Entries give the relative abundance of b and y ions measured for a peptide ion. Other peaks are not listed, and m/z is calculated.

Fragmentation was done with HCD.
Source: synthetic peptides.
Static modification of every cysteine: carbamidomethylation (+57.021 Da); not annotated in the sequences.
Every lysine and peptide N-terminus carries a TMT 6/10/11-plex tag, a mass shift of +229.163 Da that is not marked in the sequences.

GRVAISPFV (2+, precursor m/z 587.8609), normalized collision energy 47
mz 118.086 intens 186 = y1
mz 265.155 intens 883 = y2
mz 307.203 intens 999 = b4(2+)
mz 362.207 intens 186 = y3
mz 363.745 intens 395 = b5(2+)
mz 407.261 intens 441 = b6(2+)
mz 443.293 intens 395 = b2
mz 455.787 intens 209 = b7(2+)
mz 542.361 intens 279 = b3
mz 613.398 intens 604 = b4
mz 726.482 intens 209 = b5
mz 813.514 intens 209 = b6

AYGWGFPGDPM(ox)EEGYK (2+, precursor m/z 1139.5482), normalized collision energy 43
mz 301.207 intens 999 = b1
mz 376.276 intens 769 = y1
mz 464.271 intens 490 = b2
mz 521.292 intens 629 = b3
mz 539.339 intens 180 = y2
mz 596.361 intens 460 = y3
mz 707.371 intens 400 = b4
mz 725.403 intens 210 = y4
mz 764.393 intens 679 = b5
mz 854.446 intens 90 = y5
mz 879.406 intens 60 = y13(2+)
mz 911.461 intens 250 = b6
mz 1180.562 intens 80 = b9

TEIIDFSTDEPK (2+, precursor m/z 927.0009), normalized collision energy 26
mz 331.218 intens 110 = b1
mz 376.276 intens 100 = y1
mz 460.260 intens 310 = b2
mz 473.328 intens 999 = y2
mz 573.345 intens 360 = b3
mz 602.371 intens 849 = y3
mz 686.429 intens 310 = b4
mz 717.398 intens 90 = y4
mz 801.456 intens 819 = b5
mz 818.446 intens 110 = y5
mz 905.478 intens 280 = y6
mz 948.524 intens 190 = b6
mz 1035.556 intens 130 = b7
mz 1052.546 intens 589 = y7
mz 1136.604 intens 50 = b8
mz 1167.573 intens 300 = y8
mz 1251.631 intens 789 = b9
mz 1280.657 intens 250 = y9
mz 1380.673 intens 519 = b10
mz 1393.741 intens 120 = y10
mz 1477.726 intens 20 = b11
mz 1522.784 intens 80 = y11

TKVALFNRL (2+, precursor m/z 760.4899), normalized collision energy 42
mz 288.203 intens 170 = y2
mz 331.218 intens 240 = b1
mz 402.246 intens 90 = y3
mz 429.794 intens 999 = b4(2+)
mz 486.336 intens 779 = b5(2+)
mz 549.314 intens 190 = y4
mz 559.871 intens 400 = b6(2+)
mz 595.385 intens 60 = y8(2+)
mz 616.892 intens 400 = b7(2+)
mz 662.398 intens 100 = y5
mz 688.476 intens 290 = b2
mz 694.943 intens 190 = b8(2+)
mz 733.436 intens 170 = y6
mz 787.544 intens 340 = b3
mz 832.504 intens 130 = y7
mz 858.581 intens 400 = b4
mz 971.665 intens 250 = b5
mz 1118.734 intens 100 = b6
mz 1189.762 intens 140 = y8
mz 1232.777 intens 270 = b7

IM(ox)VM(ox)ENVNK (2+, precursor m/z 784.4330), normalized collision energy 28
mz 343.254 intens 999 = b1
mz 376.276 intens 509 = y1
mz 490.319 intens 579 = y2
mz 613.310 intens 40 = y8(2+)
mz 703.430 intens 390 = y4
mz 736.393 intens 100 = b4
mz 832.473 intens 240 = y5
mz 865.436 intens 120 = b5
mz 979.508 intens 190 = y6
mz 1078.576 intens 180 = y7
mz 1192.590 intens 50 = b8
mz 1225.612 intens 130 = y8

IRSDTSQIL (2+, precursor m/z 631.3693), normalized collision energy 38
mz 132.102 intens 50 = y1
mz 245.186 intens 70 = y2
mz 343.254 intens 10 = b1
mz 351.211 intens 320 = b4(2+)
mz 401.735 intens 40 = b5(2+)
mz 445.251 intens 110 = b6(2+)
mz 499.355 intens 10 = b2
mz 509.280 intens 999 = b7(2+)
mz 565.822 intens 190 = b8(2+)
mz 701.414 intens 50 = b4
mz 802.462 intens 10 = b5
mz 889.494 intens 60 = b6
mz 1017.553 intens 210 = b7
mz 1130.637 intens 10 = b8

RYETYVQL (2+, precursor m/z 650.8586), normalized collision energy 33
mz 132.102 intens 40 = y1
mz 260.160 intens 140 = y2
mz 359.229 intens 30 = y3
mz 386.271 intens 30 = b1
mz 390.216 intens 60 = b4(2+)
mz 471.748 intens 340 = b5(2+)
mz 521.282 intens 460 = b6(2+)
mz 522.292 intens 10 = y4
mz 549.335 intens 10 = b2
mz 585.311 intens 999 = b7(2+)
mz 678.377 intens 40 = b3
mz 779.425 intens 40 = b4
mz 942.488 intens 220 = b5
mz 1041.557 intens 300 = b6
mz 1169.615 intens 40 = b7

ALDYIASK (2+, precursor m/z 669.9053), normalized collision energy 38
mz 301.207 intens 509 = b1
mz 376.276 intens 230 = y1
mz 414.291 intens 220 = b2
mz 463.308 intens 330 = y2
mz 529.318 intens 999 = b3
mz 534.345 intens 480 = y3
mz 647.429 intens 190 = y4
mz 692.382 intens 370 = b4
mz 805.466 intens 220 = b5
mz 810.492 intens 340 = y5
mz 876.503 intens 130 = b6
mz 925.519 intens 130 = y6
mz 963.535 intens 40 = b7
mz 1038.603 intens 100 = y7

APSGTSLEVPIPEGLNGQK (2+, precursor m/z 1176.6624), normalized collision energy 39
mz 301.207 intens 400 = b1
mz 376.276 intens 220 = y1
mz 398.260 intens 30 = b2
mz 485.292 intens 50 = b3
mz 504.334 intens 60 = y2
mz 542.314 intens 50 = b4
mz 561.356 intens 200 = y3
mz 643.361 intens 90 = b5
mz 675.399 intens 180 = y4
mz 730.393 intens 160 = b6
mz 788.483 intens 40 = y5
mz 843.477 intens 140 = b7
mz 845.504 intens 210 = y6
mz 972.520 intens 559 = b8
mz 974.547 intens 30 = y7
mz 1026.562 intens 20 = y18(2+)
mz 1071.588 intens 999 = b9
mz 1168.641 intens 70 = b10
mz 1184.684 intens 30 = y9
mz 1281.725 intens 420 = b11
mz 1380.805 intens 50 = y11
mz 1509.847 intens 20 = y12

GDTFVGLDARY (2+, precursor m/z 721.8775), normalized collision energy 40
mz 182.081 intens 40 = y1
mz 287.192 intens 70 = b1
mz 338.182 intens 50 = y2
mz 402.219 intens 410 = b2
mz 409.219 intens 999 = y3
mz 503.266 intens 270 = b3
mz 524.246 intens 20 = y4
mz 631.341 intens 20 = b10(2+)
mz 650.335 intens 380 = b4
mz 694.352 intens 40 = y6
mz 749.403 intens 130 = b5
mz 793.420 intens 20 = y7
mz 806.425 intens 210 = b6
mz 919.509 intens 30 = b7
mz 940.489 intens 10 = y8
mz 1034.536 intens 120 = b8
mz 1041.536 intens 60 = y9
mz 1105.573 intens 10 = b9

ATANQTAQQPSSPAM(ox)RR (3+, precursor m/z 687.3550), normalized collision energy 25
mz 175.119 intens 883 = y1
mz 301.207 intens 346 = b1
mz 323.676 intens 269 = y5(2+)
mz 367.192 intens 269 = y6(2+)
mz 402.255 intens 269 = b2
mz 459.235 intens 999 = y8(2+)
mz 473.292 intens 346 = b3
mz 523.264 intens 230 = y9(2+)
mz 587.335 intens 500 = b4
mz 622.812 intens 154 = y11(2+)
mz 646.345 intens 192 = y5
mz 673.336 intens 615 = y12(2+)

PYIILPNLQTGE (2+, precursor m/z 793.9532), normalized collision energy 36
mz 148.060 intens 130 = y1
mz 205.082 intens 150 = y2
mz 306.130 intens 130 = y3
mz 434.188 intens 30 = y4
mz 490.286 intens 220 = b2
mz 603.370 intens 619 = b3
mz 716.454 intens 989 = b4
mz 758.368 intens 30 = y7
mz 829.539 intens 999 = b5
mz 871.452 intens 10 = y8
mz 1040.634 intens 170 = b7
mz 1153.718 intens 40 = b8
mz 1281.777 intens 10 = b9

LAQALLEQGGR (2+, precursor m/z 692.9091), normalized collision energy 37
mz 175.119 intens 300 = y1
mz 232.140 intens 60 = y2
mz 289.162 intens 140 = y3
mz 343.254 intens 789 = b1
mz 414.291 intens 480 = b2
mz 417.220 intens 649 = y4
mz 542.350 intens 589 = b3
mz 546.263 intens 140 = y5
mz 613.387 intens 829 = b4
mz 659.347 intens 200 = y6
mz 726.471 intens 919 = b5
mz 772.431 intens 240 = y7
mz 839.555 intens 420 = b6
mz 843.468 intens 380 = y8
mz 968.598 intens 420 = b7
mz 971.527 intens 360 = y9
mz 1042.564 intens 999 = y10
mz 1096.656 intens 80 = b8
mz 1153.678 intens 40 = b9